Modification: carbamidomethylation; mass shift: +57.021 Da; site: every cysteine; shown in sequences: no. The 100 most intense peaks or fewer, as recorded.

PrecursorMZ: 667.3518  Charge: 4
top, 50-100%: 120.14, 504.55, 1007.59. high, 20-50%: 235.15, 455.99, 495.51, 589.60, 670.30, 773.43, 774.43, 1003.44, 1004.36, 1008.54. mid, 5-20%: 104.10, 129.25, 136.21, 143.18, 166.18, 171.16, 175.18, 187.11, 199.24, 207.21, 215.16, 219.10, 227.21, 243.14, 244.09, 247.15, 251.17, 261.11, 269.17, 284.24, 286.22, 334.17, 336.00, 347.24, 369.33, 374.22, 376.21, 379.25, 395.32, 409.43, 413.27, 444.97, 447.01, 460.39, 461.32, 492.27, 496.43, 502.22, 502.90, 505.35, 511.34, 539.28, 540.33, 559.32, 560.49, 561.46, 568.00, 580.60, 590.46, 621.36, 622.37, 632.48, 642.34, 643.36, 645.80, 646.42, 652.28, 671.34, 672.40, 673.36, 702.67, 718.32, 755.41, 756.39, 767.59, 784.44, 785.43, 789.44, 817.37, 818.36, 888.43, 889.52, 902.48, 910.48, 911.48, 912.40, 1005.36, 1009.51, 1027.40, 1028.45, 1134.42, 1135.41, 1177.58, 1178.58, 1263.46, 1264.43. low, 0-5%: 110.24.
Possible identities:
#1 ERPGVMFADMELIGIPHTIVIGDR 50%
#2 ERPGVMFADMELIGIPHTIVLGDR 50%
Precursor neutral mass: 2665.378 Da
Assigned peaks for the first candidate:
- 104.10: imm M
- 120.14: imm F
- 175.18: y1+
- 269.17: b2-NH3+
- 286.22: b2+
- 347.24: y3+
- 409.43: b7++
- 444.97: b8++
- 455.99: y8++
- 460.39: y4+
- 502.22: b9++
- 504.55: y9++
- 539.28: b5+
- 540.33: b5+ M+1
- 559.32: y5+
- 568.00: b10++
- 589.60: y11++
- 632.48: b11++
- 642.34: a6+
- 645.80: y12++
- 652.28: b6-H2O+
- 670.30: b6+
- 671.34: b6+ M+1
- 672.40: y6+
- 673.36: y6+ M+1
- 702.67: y13++
- 755.41: y7-H2O+
- 773.43: y7+
- 789.44: a7+
- 817.37: b7+
- 818.36: b7+ M+1
- 888.43: b8+
- 910.48: y8+
- 1003.44: b9+
- 1004.36: b9+ M+1
- 1007.59: y9+
- 1134.42: b10+
- 1177.58: y11+
- 1263.46: b11+

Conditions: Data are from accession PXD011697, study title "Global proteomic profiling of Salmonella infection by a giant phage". The biological material was derived from Salmonella phage SPN3US. The sample: material: cells; medium: M9CA medium with glucose. Proteins were proteolysed with trypsin. These spectra were measured on Orbitrap Fusion Lumos. Low-resolution MS/MS; allow 0.5 m/z on fragment masses.